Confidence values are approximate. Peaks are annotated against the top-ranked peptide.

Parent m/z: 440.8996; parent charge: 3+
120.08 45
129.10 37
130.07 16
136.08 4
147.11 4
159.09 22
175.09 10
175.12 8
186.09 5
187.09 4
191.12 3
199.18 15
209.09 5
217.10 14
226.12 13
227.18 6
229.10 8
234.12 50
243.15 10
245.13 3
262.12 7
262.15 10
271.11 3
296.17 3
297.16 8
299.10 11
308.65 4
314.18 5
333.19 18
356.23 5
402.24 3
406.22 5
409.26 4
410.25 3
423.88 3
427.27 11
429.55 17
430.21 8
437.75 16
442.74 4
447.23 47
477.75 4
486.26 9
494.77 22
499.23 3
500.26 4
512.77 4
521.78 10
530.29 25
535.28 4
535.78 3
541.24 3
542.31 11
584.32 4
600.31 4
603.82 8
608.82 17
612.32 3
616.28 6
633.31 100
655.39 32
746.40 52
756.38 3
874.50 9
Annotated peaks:
- y1 +R, 175.12
- y2 +S, 262.15
- y3 +A, 333.19
- y4 +N, 447.23
- y5 +W, 633.31
- y6 +I, 746.40
- y7 +K, 874.50
- y7++, 437.75
- y8++ +N, 494.77
- y9++ +A, 530.29
- y10++ +F, 603.82
- b2 +NF, 262.12
- y2-NH3, 245.13
- y5-NH3, 616.28
- y5-NH3++, 308.65
- y8-NH3++, 486.26
- y9-NH3++, 521.78
- a2, 234.12
- int AN, 186.09
- int NK, 243.15
- int ANK, 314.18
- int NKI, 356.23
- int ANKI, 427.27
- int NKIW, 542.31
- F immonium, 120.08
- W immonium, 159.09
Interpretation: NFANKIWNASR
Reliability: 99%
Chemical formula: C59H89N19O16
Cleavages seen: 10 of 10
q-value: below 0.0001
Measured neutral mass: 1319.677 Da
Residues the ladder does not order: none

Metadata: The sample derives from Desulfofundulus sp. TPOSR. Conditions of this sample: strain: TPOSR (DSM 110707); genome: GCF_011393055.1; material: cells; treatment: lactate (20 mM) as electron donor; time: mid-exponential phase. Proteins were subjected to digestion with trypsin. Instrument: Orbitrap Exploris 480, HCD.